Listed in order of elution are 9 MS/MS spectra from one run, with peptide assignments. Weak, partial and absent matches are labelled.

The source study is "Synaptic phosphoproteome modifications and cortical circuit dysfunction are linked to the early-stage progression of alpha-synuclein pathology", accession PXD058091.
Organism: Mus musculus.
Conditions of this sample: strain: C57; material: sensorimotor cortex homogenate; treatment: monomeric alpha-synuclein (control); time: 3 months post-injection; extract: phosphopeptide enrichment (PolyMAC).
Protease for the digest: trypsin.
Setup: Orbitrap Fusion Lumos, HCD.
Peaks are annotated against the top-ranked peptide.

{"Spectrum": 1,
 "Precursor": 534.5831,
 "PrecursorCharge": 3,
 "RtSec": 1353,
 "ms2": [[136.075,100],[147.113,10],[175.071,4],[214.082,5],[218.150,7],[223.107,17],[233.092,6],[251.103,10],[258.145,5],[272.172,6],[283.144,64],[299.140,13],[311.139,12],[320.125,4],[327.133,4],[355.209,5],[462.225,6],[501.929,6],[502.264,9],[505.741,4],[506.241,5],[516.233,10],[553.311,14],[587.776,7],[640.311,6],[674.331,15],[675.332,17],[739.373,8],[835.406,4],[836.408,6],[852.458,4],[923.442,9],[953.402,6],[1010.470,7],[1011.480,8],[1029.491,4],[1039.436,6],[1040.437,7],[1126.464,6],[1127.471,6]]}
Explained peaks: {"imm. Y": 136.075, "y(12)(3+)": 462.225, "internal PAAYV": 502.264}
Top candidate: SEDIYADPAAYVMR isolated at M+1 [55%]; alternatively IEDSSFSWSQKC[+57.0215]K [15%]
Different peptides fit this precursor.
Neutral mass: 1600.727 Da (M+1 peak)

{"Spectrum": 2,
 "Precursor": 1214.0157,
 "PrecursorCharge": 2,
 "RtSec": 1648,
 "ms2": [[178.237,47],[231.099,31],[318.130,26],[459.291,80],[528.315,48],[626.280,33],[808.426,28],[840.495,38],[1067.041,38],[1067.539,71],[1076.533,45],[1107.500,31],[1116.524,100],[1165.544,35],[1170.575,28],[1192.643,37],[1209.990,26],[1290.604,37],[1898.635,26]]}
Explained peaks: {"b(2)": 231.099, "b(3)": 318.130, "y(4)": 459.291, "y(5)-H3PO4": 528.315, "y(5)": 626.280, "y(8)-H3PO4": 840.495, "y(12)-H3PO4": 1290.604}
Top candidate: TESVTSGPLS[+79.9663]PEGS[+79.9663]PSKS[+79.9663]PSKK [70%]; alternatively TESVT[+79.9663]SGPLSPEGS[+79.9663]PSKS[+79.9663]PSKK [10%]; alternatively TESVTS[+79.9663]GPLSPEGS[+79.9663]PSKS[+79.9663]PSKK [5%]
The fragments leave the site open.
Species: Mus musculus | Neutral mass: 2426.017 Da

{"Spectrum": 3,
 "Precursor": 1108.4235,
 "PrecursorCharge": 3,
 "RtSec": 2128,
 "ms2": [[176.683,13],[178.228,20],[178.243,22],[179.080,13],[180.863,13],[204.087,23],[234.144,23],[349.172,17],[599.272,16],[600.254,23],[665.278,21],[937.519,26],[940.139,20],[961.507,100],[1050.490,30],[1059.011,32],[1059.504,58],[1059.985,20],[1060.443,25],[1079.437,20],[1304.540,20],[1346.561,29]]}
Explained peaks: {"y(2)": 234.144, "y(3)": 349.172, "y(5)": 599.272, "b(6)": 600.254, "y(14)-NH3(2+)": 665.278, "y(10)-H2O": 1060.443, "y(14)": 1346.561}
Top candidate: GYGHGQGSYSSYSNSYNS[+79.9663]PGGGGGSDYSYDSK isolated at M+1 [25%]; alternatively GYGHGQGS[+79.9663]YSSYSNSYNSPGGGGGSDYSYDSK isolated at M+1 [5%]; alternatively GYGHGQGSYS[+79.9663]SYSNSYNSPGGGGGSDYSYDSK isolated at M+1 [5%]
The fragments leave the site open.
Neutral mass: 3322.249 Da (M+1 peak)

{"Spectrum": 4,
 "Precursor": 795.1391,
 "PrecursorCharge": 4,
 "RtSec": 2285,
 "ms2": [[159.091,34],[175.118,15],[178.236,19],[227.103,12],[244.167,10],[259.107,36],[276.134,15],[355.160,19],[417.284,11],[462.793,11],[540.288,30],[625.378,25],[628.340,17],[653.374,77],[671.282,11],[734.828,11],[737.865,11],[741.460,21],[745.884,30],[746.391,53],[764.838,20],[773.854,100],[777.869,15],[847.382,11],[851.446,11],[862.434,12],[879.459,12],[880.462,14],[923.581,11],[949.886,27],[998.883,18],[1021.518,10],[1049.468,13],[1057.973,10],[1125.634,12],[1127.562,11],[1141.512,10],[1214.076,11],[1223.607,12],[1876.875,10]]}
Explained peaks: {"internal PEQ": 355.160, "y(4)": 417.284, "b(5)": 540.288, "a(6)": 625.378, "b(6)": 653.374, "y(7)": 741.460, "b(8)-NH3": 862.434, "b(8)": 879.459, "b(8) iso1": 880.462, "y(9)-H3PO4": 923.581, "y(11)-H3PO4": 1125.634, "y(11)": 1223.607}
Top candidate: ARPSQLPEQSSSAQQNGSVSDIS[+79.9663]PVQAAKK isolated at M+2 [35%]; alternatively ARPSQLPEQSSSAQQN[+0.9840]GSVS[+79.9663]DISPVQAAKK isolated at M+1 [15%]
Neutral mass: 3176.527 Da (M+2 peak)

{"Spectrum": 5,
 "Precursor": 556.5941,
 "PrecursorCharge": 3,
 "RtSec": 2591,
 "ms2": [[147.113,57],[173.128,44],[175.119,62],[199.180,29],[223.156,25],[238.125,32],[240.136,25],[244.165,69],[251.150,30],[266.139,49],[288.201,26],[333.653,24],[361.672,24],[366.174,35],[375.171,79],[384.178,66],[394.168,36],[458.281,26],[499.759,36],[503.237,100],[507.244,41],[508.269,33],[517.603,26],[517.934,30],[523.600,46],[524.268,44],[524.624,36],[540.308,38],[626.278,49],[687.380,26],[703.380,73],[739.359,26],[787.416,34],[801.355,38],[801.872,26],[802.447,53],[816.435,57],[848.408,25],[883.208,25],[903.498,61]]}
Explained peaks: {"y(1)": 147.113, "a(2)": 223.156, "y(2)": 244.165, "b(2)": 251.150, "b(5)(2+)": 333.653, "b(3)": 366.174, "b(6)-H2O(2+)": 375.171, "b(6)(2+)": 384.178, "b(4)": 503.237, "p-H3PO4(3+)": 523.600, "y(6)-H3PO4": 703.380, "y(6)": 801.355, "y(7)-H3PO4": 802.447, "b(7)-H2O": 848.408, "y(8)-H3PO4": 903.498}
Top candidate: HLDHYTVYNLS[+79.9663]PK isolated at M+1 [95%]
Chemical formula: C73H108N19O24P | Bonds covered: 8 of 12 | Species: Mus musculus | Neutral mass: 1666.760 Da (M+1 peak)

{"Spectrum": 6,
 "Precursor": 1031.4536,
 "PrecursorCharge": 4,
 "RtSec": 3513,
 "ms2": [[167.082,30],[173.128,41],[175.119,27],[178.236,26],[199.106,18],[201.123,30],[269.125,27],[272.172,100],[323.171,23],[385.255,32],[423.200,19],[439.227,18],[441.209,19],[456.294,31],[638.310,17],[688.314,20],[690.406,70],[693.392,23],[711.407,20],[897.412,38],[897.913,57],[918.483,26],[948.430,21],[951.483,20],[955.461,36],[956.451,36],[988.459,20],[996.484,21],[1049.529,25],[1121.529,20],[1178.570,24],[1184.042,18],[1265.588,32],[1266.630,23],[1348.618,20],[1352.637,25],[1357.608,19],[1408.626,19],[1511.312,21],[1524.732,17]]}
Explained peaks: {"a(2)": 173.128, "y(1)": 175.119, "internal PT": 199.106, "b(2)": 201.123, "internal PGN": 269.125, "y(2)": 272.172, "y(3)": 385.255, "internal PGNTA": 441.209, "y(4)": 456.294, "y(6)": 690.406, "b(8)-H2O": 693.392, "b(8)": 711.407, "y(17)(2+)": 897.412, "y(17)(2+) iso1": 897.913, "y(8)": 918.483, "y(9)": 1049.529, "y(10)": 1178.570, "y(11)": 1265.588, "y(12)": 1352.637, "y(14)": 1524.732}
Top candidate: TVVGPSVAPGNTAPS[+79.9663]PS[+79.9663]SPTS[+79.9663]PTPDGTASSEMNNPHAIPR [15%]; alternatively TVVGPSVAPGNT[+79.9663]APS[+79.9663]PSSPTS[+79.9663]PTPDGTASSEMNNPHAIPR [15%]; alternatively TVVGPSVAPGNTAPS[+79.9663]PS[+79.9663]S[+79.9663]PTSPTPDGTASSEMNNPHAIPR [15%]; alternatively TVVGPSVAPGNT[+79.9663]APS[+79.9663]PSS[+79.9663]PTSPTPDGTASSEMNNPHAIPR [10%]
The fragments leave the site open.
Neutral mass: 4121.785 Da

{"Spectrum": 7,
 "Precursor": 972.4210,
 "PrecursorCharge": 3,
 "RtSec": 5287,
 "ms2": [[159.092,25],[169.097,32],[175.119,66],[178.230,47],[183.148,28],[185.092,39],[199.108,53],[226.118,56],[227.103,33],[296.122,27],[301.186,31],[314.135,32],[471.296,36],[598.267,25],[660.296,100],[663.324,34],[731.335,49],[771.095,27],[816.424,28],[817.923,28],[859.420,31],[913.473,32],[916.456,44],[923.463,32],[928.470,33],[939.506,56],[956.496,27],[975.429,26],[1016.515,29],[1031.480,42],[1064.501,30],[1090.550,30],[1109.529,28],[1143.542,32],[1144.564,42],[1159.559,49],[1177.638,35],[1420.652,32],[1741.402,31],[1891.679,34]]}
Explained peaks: {"imm. W": 159.092, "y(1)": 175.119, "b(2)": 185.092, "internal APG": 226.118, "b(3)-H2O": 296.122, "b(3)": 314.135, "y(6)": 660.296, "y(7)": 731.335, "y(8)": 859.420, "y(9)": 916.456, "y(11)": 1159.559}
Top candidate: SPESLSS[+79.9663]PAMEDLAMEWGGKAPGSEDR isolated at M+1 [45%]; alternatively SPESLS[+79.9663]SPAMEDLAMEWGGKAPGSEDR isolated at M+1 [35%]; alternatively SPES[+79.9663]LSSPAMEDLAMEWGGKAPGSEDR isolated at M+1 [10%]
The fragments leave the site open.
Species: Mus musculus | Neutral mass: 2914.241 Da (M+1 peak)

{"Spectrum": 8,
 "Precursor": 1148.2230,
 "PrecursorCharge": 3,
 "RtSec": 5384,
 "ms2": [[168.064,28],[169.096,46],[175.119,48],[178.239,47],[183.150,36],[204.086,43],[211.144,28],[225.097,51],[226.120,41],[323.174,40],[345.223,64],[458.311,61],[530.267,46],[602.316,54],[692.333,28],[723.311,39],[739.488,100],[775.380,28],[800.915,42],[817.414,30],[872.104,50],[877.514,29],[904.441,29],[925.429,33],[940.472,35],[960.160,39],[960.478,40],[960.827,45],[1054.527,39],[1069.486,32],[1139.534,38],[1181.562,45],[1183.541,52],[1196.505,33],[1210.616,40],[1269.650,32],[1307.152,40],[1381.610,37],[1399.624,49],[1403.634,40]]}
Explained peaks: {"y(1)": 175.119, "b(2)": 225.097, "y(3)": 345.223, "y(4)": 458.311, "b(7)-H2O": 692.333, "y(7)": 739.488, "b(9)": 925.429, "b(18)-H3PO4(2+)": 960.478, "b(11)": 1181.562, "b(13)-H2O": 1381.610, "b(13)": 1399.624}
Top candidate: SHPSLSTTNQQMSPIIQS[+79.9663]VGSTSSS[+79.9663]PALLGIR isolated at M+1 [10%]; alternatively SHPSLSTTNQQMSPIIQSVGSTS[+79.9663]SS[+79.9663]PALLGIR isolated at M+1 [10%]; alternatively SHPSLSTTNQQMSPIIQSVGST[+79.9663]SSS[+79.9663]PALLGIR isolated at M+1 [10%]; alternatively SHPSLSTTNQQMSPIIQS[+79.9663]VGSTS[+79.9663]SSPALLGIR isolated at M+1 [10%]
The fragments leave the site open.
Neutral mass: 3441.647 Da (M+1 peak)

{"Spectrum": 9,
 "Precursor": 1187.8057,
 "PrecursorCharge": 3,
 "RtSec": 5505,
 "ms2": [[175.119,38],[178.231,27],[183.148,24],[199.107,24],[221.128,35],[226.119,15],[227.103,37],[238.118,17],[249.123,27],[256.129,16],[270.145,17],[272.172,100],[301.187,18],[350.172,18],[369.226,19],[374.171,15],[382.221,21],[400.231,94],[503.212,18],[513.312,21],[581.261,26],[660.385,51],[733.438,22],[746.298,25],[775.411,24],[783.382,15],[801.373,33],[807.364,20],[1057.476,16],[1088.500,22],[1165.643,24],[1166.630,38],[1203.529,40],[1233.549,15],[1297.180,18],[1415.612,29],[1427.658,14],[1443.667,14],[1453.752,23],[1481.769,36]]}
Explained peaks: {"y(1)": 175.119, "internal TP": 199.107, "a(2)": 221.128, "internal QP": 226.119, "internal PE": 227.103, "b(2)": 249.123, "y(2)": 272.172, "b(3)": 350.172, "internal PEF": 374.171, "y(3)-H2O": 382.221, "y(3)": 400.231, "internal PEFE": 503.212, "y(4)": 513.312, "y(5)": 660.385, "internal PEFEQD": 746.298, "y(6)": 775.411, "y(9)-H3PO4": 1088.500, "y(10)-H3PO4": 1203.529}
Top candidate: TFTPLPEFEQDEDDGEVT[+79.9663]EDS[+79.9663]DEDFIQPR isolated at M+1 [70%]; alternatively TFT[+79.9663]PLPEFEQDEDDGEVTEDS[+79.9663]DEDFIQPR isolated at M+1 [20%]
The fragments leave the site open.
Species: Mus musculus | Neutral mass: 3560.395 Da (M+1 peak)